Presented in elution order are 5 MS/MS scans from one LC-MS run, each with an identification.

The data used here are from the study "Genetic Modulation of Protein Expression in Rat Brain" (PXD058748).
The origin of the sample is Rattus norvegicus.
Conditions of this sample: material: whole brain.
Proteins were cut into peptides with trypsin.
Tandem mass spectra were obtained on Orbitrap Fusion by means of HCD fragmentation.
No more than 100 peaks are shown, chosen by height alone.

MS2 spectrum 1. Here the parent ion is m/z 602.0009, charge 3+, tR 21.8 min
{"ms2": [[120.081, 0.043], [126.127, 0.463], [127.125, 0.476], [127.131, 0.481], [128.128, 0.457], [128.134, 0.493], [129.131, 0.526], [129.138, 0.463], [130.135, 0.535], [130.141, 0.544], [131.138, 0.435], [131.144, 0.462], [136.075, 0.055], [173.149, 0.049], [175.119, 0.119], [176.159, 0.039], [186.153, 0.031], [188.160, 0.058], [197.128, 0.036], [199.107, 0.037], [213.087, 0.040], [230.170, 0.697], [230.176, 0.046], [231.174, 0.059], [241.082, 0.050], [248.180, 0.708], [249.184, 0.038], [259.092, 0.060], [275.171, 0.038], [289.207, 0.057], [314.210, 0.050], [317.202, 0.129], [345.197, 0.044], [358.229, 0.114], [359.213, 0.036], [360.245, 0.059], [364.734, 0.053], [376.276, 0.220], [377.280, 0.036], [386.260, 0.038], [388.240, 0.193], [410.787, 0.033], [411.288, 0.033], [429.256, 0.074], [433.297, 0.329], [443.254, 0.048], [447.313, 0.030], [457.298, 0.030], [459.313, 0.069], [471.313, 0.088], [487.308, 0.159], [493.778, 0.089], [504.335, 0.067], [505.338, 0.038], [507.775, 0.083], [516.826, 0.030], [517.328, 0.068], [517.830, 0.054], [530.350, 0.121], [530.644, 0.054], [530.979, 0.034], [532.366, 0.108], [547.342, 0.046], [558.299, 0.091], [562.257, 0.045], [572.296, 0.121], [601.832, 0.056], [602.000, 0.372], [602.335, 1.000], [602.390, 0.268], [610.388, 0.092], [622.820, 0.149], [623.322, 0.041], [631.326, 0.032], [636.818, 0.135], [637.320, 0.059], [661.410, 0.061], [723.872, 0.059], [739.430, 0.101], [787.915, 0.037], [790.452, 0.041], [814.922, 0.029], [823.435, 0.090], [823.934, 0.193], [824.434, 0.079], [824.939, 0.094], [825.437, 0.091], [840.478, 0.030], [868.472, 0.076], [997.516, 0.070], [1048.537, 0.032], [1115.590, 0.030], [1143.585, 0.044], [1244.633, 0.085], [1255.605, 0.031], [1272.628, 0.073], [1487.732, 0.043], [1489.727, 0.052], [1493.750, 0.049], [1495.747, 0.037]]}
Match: [TMT6plex]-QLREEEEEVGK[TMT6plex] - very strong
Monoisotopic mass: 1802.9780 Da
Ion assignments: [(126.127, "tag reporter"), (127.125, "tag reporter"), (127.131, "tag reporter"), (128.128, "tag reporter"), (128.134, "tag reporter"), (129.131, "tag reporter"), (129.138, "tag reporter"), (130.135, "tag reporter"), (130.141, "tag reporter"), (131.138, "tag reporter"), (131.144, "tag reporter"), (230.170, "intact tag"), (231.174, "intact tag iso1"), (314.210, "b(3)^2"), (358.229, "b(1)"), (376.276, "y(1)"), (377.280, "y(1) iso1"), (433.297, "y(2)"), (443.254, "b(5)^2"), (471.313, "b(2)"), (507.775, "b(6)^2"), (532.366, "y(3)"), (572.296, "b(7)^2"), (602.000, "prec^3"), (610.388, "b(3)-NH3"), (636.818, "b(8)^2"), (637.320, "b(8)^2 iso1"), (661.410, "y(4)"), (739.430, "b(4)-NH3"), (790.452, "y(5)"), (868.472, "b(5)-NH3"), (997.516, "b(6)-NH3"), (1048.537, "y(7)"), (1115.590, "a(7)"), (1143.585, "b(7)"), (1244.633, "a(8)"), (1255.605, "b(8)-NH3"), (1272.628, "b(8)")]

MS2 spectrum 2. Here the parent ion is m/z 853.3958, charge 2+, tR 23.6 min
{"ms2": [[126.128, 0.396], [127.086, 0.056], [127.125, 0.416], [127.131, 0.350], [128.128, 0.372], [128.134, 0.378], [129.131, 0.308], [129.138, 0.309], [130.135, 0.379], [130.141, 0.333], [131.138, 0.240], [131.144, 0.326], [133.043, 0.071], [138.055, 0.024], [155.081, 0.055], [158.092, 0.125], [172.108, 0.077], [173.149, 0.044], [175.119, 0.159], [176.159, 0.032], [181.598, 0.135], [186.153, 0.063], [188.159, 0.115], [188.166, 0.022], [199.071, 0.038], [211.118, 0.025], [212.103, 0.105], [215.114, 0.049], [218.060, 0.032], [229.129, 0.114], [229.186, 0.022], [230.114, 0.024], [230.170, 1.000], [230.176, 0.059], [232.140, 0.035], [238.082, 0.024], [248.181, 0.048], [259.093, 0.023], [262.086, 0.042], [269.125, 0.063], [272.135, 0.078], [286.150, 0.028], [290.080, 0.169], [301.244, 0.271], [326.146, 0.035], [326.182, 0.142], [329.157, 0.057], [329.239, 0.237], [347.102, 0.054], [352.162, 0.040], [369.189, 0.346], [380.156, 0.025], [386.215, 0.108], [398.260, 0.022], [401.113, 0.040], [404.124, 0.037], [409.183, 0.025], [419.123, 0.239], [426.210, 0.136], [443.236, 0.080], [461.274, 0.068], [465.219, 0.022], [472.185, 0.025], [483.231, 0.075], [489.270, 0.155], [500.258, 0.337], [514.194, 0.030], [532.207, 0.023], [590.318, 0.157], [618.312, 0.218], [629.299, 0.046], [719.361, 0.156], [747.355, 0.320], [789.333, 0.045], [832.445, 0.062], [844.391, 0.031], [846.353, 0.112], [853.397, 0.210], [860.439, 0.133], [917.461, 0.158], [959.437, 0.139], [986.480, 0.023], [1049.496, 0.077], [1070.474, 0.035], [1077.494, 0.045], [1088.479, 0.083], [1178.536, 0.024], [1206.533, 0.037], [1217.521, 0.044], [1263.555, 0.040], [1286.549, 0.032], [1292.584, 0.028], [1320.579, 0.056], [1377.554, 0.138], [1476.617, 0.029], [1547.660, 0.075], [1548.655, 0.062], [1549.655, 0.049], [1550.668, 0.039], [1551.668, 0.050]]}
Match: [TMT6plex]-VC[Carbamidomethyl]EELGC[Carbamidomethyl]EGGPGGR - very strong
Monoisotopic mass: 1704.7762 Da
Ion assignments: [(126.128, "tag reporter"), (127.086, "internal GP-CO"), (127.125, "tag reporter"), (127.131, "tag reporter"), (128.128, "tag reporter"), (128.134, "tag reporter"), (129.131, "tag reporter"), (129.138, "tag reporter"), (130.135, "tag reporter"), (130.141, "tag reporter"), (131.138, "tag reporter"), (131.144, "tag reporter"), (133.043, "immonium C(cam)"), (155.081, "internal GP"), (158.092, "y(1)-NH3"), (175.119, "y(1)"), (212.103, "internal GGP"), (215.114, "y(2)-NH3"), (218.060, "internal GC[Carbamidomethyl]"), (230.170, "intact tag"), (232.140, "y(2)"), (259.093, "internal EE"), (262.086, "internal C[Carbamidomethyl]E-CO"), (269.125, "internal GGPG"), (272.135, "y(3)-NH3"), (290.080, "internal C[Carbamidomethyl]E"), (301.244, "a(1)"), (329.239, "b(1)"), (347.102, "internal GC[Carbamidomethyl]E"), (369.189, "y(4)-NH3"), (386.215, "y(4)"), (401.113, "internal C[Carbamidomethyl]EE-H2O"), (404.124, "internal GC[Carbamidomethyl]EG"), (419.123, "internal C[Carbamidomethyl]EE"), (426.210, "y(5)-NH3"), (443.236, "y(5)"), (461.274, "a(2)"), (483.231, "y(6)-NH3"), (489.270, "b(2)"), (500.258, "y(6)"), (532.207, "internal C[Carbamidomethyl]EEL"), (590.318, "a(3)"), (618.312, "b(3)"), (629.299, "y(7)"), (719.361, "a(4)"), (747.355, "b(4)"), (789.333, "y(8)"), (832.445, "a(5)"), (844.391, "prec-H2O^2"), (846.353, "y(9)"), (853.397, "prec^2"), (860.439, "b(5)"), (917.461, "b(6)"), (959.437, "y(10)"), (1049.496, "a(7)"), (1070.474, "y(11)-H2O"), (1077.494, "b(7)"), (1088.479, "y(11)"), (1178.536, "a(8)"), (1206.533, "b(8)"), (1217.521, "y(12)"), (1263.555, "b(9)"), (1292.584, "a(10)"), (1320.579, "b(10)"), (1377.554, "y(13)")]

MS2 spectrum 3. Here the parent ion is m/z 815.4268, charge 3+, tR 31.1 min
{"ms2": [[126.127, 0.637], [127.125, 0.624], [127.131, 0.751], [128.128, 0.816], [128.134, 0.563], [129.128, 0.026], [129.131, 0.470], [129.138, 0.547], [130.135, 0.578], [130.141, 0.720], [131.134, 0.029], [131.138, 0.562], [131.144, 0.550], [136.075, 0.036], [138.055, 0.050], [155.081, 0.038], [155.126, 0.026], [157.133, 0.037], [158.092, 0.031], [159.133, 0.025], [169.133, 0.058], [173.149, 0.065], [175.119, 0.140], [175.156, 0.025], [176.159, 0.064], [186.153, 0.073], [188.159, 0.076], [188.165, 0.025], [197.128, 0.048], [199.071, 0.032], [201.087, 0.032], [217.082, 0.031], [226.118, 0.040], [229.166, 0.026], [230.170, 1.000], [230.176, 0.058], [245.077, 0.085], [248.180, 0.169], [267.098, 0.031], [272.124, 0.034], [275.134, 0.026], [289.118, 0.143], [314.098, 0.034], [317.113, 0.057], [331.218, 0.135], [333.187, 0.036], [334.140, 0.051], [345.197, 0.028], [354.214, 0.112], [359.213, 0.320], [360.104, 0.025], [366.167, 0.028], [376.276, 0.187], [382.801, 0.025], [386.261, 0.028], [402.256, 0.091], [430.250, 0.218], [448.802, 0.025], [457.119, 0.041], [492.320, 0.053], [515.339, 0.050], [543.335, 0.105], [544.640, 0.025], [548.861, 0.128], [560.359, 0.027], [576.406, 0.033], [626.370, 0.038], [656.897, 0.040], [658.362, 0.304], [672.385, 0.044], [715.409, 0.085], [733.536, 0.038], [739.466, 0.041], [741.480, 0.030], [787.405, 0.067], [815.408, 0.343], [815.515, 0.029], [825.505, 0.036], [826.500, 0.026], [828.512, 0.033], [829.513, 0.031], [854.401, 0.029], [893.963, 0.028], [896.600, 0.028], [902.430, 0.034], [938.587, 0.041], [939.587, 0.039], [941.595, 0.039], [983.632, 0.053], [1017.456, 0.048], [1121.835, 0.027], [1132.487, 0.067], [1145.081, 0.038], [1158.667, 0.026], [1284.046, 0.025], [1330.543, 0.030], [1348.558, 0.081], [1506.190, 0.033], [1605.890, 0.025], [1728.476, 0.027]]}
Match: [TMT6plex]-EALDEDDDTDISYK[TMT6plex]K[TMT6plex] - very strong
Monoisotopic mass: 2443.2575 Da
Ion assignments: [(126.127, "tag reporter"), (127.125, "tag reporter"), (127.131, "tag reporter"), (128.128, "tag reporter"), (128.134, "tag reporter"), (129.128, "tag reporter"), (129.131, "tag reporter"), (129.138, "tag reporter"), (130.135, "tag reporter"), (130.141, "tag reporter"), (131.134, "tag reporter"), (131.138, "tag reporter"), (131.144, "tag reporter"), (136.075, "immonium Y"), (230.170, "intact tag"), (331.218, "a(1)"), (359.213, "b(1)"), (360.104, "internal DED"), (376.276, "y(1)"), (402.256, "a(2)"), (430.250, "b(2)"), (448.802, "y(3)^2"), (492.320, "y(4)^2"), (515.339, "a(3)"), (543.335, "b(3)"), (548.861, "y(5)^2"), (656.897, "y(7)^2"), (658.362, "b(4)"), (733.536, "y(2)"), (787.405, "b(5)"), (893.963, "y(11)^2"), (896.600, "y(3)"), (902.430, "b(6)"), (983.632, "y(4)"), (1017.456, "b(7)"), (1132.487, "b(8)"), (1330.543, "b(10)-H2O"), (1348.558, "b(10)")]

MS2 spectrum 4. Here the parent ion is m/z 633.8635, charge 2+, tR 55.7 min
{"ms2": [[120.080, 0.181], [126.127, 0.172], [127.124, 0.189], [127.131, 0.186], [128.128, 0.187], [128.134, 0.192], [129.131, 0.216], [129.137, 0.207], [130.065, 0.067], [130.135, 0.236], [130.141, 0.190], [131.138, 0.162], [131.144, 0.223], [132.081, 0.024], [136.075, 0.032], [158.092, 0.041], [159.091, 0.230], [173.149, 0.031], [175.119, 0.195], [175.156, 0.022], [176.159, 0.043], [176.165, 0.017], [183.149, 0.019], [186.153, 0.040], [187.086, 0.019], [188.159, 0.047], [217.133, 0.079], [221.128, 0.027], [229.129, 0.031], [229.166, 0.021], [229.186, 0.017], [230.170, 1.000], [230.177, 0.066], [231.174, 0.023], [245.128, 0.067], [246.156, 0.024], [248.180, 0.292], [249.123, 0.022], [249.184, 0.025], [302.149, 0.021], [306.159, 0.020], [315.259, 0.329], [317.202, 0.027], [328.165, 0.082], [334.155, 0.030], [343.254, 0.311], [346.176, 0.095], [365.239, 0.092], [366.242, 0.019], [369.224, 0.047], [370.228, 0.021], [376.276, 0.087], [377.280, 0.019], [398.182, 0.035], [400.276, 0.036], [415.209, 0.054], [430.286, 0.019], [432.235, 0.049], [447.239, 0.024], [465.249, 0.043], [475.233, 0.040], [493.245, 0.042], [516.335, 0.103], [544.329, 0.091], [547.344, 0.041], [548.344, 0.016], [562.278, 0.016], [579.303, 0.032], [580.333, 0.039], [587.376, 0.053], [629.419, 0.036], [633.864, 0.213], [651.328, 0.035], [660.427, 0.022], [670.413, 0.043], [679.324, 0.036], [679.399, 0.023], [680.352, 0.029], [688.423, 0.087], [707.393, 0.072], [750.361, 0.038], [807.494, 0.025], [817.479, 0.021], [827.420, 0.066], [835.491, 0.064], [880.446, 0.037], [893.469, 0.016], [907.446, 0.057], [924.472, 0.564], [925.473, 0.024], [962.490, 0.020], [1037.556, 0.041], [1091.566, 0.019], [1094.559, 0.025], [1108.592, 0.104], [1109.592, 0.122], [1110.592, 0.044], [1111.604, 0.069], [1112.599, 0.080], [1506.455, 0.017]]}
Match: [TMT6plex]-IPFTFWAR - very strong
Monoisotopic mass: 1265.7124 Da
Ion assignments: [(120.080, "immonium F"), (126.127, "tag reporter"), (127.124, "tag reporter"), (127.131, "tag reporter"), (128.128, "tag reporter"), (128.134, "tag reporter"), (129.131, "tag reporter"), (129.137, "tag reporter"), (130.135, "tag reporter"), (130.141, "tag reporter"), (131.138, "tag reporter"), (131.144, "tag reporter"), (158.092, "y(1)-NH3"), (159.091, "immonium W"), (175.119, "y(1)"), (229.129, "y(2)-NH3"), (230.170, "intact tag"), (231.174, "intact tag iso1"), (246.156, "y(2)"), (315.259, "a(1)"), (328.165, "internal PFT-H2O"), (343.254, "b(1)"), (346.176, "internal PFT"), (415.209, "y(3)-NH3"), (432.235, "y(3)"), (493.245, "internal PFTF"), (562.278, "y(4)-NH3"), (579.303, "y(4)"), (587.376, "b(3)"), (633.864, "prec^2"), (660.427, "a(4)"), (670.413, "b(4)-H2O"), (679.324, "internal PFTFW"), (680.352, "y(5)"), (688.423, "b(4)"), (750.361, "internal PFTFWA"), (807.494, "a(5)"), (817.479, "b(5)-H2O"), (827.420, "y(6)"), (835.491, "b(5)"), (907.446, "y(7)-NH3"), (924.472, "y(7)"), (925.473, "y(7) iso1")]

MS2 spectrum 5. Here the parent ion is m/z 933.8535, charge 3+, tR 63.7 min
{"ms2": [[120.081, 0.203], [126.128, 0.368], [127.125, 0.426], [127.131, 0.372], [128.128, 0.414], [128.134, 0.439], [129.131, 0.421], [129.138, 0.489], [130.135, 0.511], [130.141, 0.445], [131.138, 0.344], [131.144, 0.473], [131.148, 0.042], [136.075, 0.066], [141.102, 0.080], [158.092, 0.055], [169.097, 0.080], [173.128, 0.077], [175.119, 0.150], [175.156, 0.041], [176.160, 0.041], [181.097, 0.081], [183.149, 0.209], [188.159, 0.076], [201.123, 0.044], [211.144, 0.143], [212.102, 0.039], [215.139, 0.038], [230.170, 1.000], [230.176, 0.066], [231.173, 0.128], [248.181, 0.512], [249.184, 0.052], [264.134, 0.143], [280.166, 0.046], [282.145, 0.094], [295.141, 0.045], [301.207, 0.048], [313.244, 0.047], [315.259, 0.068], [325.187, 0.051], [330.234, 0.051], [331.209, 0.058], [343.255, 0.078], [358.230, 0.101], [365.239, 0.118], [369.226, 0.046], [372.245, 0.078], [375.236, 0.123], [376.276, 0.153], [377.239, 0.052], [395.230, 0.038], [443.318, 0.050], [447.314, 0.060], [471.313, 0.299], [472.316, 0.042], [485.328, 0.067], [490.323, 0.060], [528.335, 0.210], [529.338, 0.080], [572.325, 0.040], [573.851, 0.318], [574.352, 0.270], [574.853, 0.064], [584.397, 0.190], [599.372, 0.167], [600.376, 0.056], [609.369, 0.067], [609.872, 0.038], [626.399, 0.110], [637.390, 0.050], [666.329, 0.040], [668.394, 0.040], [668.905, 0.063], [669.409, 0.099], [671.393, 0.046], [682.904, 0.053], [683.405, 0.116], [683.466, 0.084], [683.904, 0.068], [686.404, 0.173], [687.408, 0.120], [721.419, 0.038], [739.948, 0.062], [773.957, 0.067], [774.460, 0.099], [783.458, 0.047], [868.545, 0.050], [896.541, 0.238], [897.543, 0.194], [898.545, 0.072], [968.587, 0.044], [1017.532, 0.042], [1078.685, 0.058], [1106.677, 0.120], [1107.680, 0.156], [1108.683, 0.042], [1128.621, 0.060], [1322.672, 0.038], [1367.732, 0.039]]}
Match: [TMT6plex]-LSK[TMT6plex]PFDAFLSFALANTQDTVR - very strong
Monoisotopic mass: 2798.5373 Da
Ion assignments: [(120.081, "immonium F"), (126.128, "tag reporter"), (127.125, "tag reporter"), (127.131, "tag reporter"), (128.128, "tag reporter"), (128.134, "tag reporter"), (129.131, "tag reporter"), (129.138, "tag reporter"), (130.135, "tag reporter"), (130.141, "tag reporter"), (131.138, "tag reporter"), (131.144, "tag reporter"), (131.148, "tag reporter"), (158.092, "y(1)-NH3"), (175.119, "y(1)"), (230.170, "intact tag"), (231.173, "intact tag iso1"), (315.259, "a(1)"), (343.255, "b(1)"), (375.236, "y(3)"), (573.851, "b(6)^2"), (574.352, "b(6)^2 iso1"), (574.853, "b(6)^2 iso2"), (609.369, "b(7)^2"), (609.872, "b(7)^2 iso1"), (682.904, "b(8)^2"), (773.957, "b(10)-H2O^2"), (774.460, "b(10)-H2O^2 iso1"), (1017.532, "y(9)"), (1322.672, "y(12)")]